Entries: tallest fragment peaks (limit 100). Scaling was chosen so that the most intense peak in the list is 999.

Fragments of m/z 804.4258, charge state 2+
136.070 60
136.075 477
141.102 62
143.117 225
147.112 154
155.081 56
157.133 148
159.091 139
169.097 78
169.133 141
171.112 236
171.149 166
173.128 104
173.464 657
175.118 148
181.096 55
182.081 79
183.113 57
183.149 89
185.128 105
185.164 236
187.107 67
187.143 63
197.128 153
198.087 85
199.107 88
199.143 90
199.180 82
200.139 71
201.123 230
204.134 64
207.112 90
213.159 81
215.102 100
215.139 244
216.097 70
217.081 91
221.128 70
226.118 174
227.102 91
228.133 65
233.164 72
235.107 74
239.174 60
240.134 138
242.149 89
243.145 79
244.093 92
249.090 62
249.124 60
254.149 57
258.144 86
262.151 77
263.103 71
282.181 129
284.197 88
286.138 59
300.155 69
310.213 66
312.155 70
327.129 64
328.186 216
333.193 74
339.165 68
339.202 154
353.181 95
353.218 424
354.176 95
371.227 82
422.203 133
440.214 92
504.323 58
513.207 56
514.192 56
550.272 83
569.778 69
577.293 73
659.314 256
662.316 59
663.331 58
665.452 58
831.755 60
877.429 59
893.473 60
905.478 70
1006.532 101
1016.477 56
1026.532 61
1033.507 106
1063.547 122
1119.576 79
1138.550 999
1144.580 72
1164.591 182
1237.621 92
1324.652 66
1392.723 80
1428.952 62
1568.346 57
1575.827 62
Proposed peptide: unidentified
Neutral mass: 1606.837 Da

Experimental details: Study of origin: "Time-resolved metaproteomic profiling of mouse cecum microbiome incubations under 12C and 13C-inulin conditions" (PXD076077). Proteins were digested with trypsin. Instrument = Orbitrap Fusion; fragmentation = HCD.